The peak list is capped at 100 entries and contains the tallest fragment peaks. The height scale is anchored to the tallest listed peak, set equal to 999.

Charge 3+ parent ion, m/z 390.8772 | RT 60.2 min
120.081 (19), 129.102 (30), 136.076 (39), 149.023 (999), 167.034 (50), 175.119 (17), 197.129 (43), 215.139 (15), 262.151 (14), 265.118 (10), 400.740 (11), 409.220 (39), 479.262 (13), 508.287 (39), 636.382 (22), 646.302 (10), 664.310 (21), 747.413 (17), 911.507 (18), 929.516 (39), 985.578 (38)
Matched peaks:
immonium F	120.081
immonium Y	136.076
y1	175.119
a2	215.139
y2	262.151
y3	409.220
y4	508.287
y5	636.382
b5-17	646.302
y6-18	747.413
Matches:
1) ELYEKVFSR [near certain, 99%]
Molecular formula: C54H83N13O16
Monoisotopic mass: 1169.6081 Da
Mass error: +1.4 ppm
Cleavages seen: 5 of 8
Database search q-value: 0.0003
Species: Homo sapiens
Neutral mass: 1169.610 Da

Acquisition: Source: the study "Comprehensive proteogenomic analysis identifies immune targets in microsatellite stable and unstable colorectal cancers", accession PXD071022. Organism of origin: Homo sapiens. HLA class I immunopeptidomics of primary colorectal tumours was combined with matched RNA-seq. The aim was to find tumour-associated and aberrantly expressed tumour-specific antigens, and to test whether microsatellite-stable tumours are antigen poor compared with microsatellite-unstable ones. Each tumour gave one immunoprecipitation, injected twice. Conditions of this sample: material: primary tumor tissue (colon); clinical group: colorectal adenocarcinoma; extract: HLA class I peptides (W6/32 immunoprecipitation). Digestion protocol: none (no protease). Instrument: Orbitrap Ascend.